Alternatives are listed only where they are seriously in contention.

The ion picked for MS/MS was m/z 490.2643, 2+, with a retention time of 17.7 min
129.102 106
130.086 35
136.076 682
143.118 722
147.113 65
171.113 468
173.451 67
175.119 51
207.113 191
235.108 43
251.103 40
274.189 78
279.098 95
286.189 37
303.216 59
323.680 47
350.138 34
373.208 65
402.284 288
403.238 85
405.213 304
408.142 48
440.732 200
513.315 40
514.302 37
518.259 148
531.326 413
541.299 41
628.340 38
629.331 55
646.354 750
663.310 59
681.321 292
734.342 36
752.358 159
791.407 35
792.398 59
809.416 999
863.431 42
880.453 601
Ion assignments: 147.113 y1, 303.216 y2, 402.284 y3, 531.326 y4, 646.354 y5, 323.680 y5 2+, 809.416 y6, 405.213 y6 2+, 880.453 y7, 440.732 y7 2+, 171.113 b2, 129.102 y1-H2O, 130.086 y1-NH3, 286.189 y2-NH3, 513.315 y4-H2O, 514.302 y4-NH3, 628.340 y5-H2O, 629.331 y5-NH3, 791.407 y6-H2O, 792.398 y6-NH3, 863.431 y7-NH3, 143.118 a2, 207.113 internal-AY-CO, 235.108 internal-AY, 251.103 internal-YD-CO, 279.098 internal-YD, 350.138 internal-AYD, 408.142 internal-YDE, 136.076 imm. Y
Call: VAYDEVRK [99%]
Modified residues: none; Molecular formula: C43H70N12O14; Calculated mass: 978.5134 Da; Precursor error: +0.6 ppm; Cleavages seen: 7 of 7; Protein match: Histidine ammonia-lyase 1 (hutH1, Q8RFC2); Organism: Fusobacterium nucleatum

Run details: Organism(s): Fusobacterium nucleatum subsp. nucleatum ATCC 23726. Sample details: strain: ATCC 23726. The protease here was trypsin. Acquisition details: instrument Orbitrap Fusion, fragmentation HCD.